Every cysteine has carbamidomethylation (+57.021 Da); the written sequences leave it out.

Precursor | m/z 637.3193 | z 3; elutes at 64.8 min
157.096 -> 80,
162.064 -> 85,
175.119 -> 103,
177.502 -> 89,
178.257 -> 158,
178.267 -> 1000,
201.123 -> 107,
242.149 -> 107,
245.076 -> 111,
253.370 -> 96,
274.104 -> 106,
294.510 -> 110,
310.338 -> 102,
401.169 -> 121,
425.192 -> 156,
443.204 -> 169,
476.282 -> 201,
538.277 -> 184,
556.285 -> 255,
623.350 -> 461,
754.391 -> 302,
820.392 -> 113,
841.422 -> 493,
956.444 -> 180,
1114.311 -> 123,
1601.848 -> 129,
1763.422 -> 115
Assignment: GFHTIPSTDISMFTLSR [near certain]
Formula: C85H132N22O26S; Theoretical neutral mass: 1908.9404 Da; Matched intensity: 52%; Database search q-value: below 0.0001; Source protein: Voltage-dependent calcium channel gamma-3 subunit (CACNG3, A0A2I3M816); Order taken from the database: G1-T4, P6-T8, I10-S11, T14-S16
Matched peaks: {"y1+": 175.119, "int IS": 201.123, "int PSTD": 401.169, "b4-H2O+": 425.192, "b4+": 443.204, "y4+": 476.282, "b5-H2O+": 538.277, "b5+": 556.285, "y5+": 623.350, "y6+": 754.391, "b8+": 841.422, "b9+": 956.444}

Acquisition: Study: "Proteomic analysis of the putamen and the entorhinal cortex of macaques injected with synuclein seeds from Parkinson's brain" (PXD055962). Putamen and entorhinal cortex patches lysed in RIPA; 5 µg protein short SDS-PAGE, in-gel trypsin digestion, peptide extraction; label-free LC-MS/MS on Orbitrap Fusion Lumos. Sample conditions: organism: Papio (baboon). The digesting enzyme was trypsin. Mass spectrometer: Orbitrap Fusion Lumos. Fragmentation method: HCD.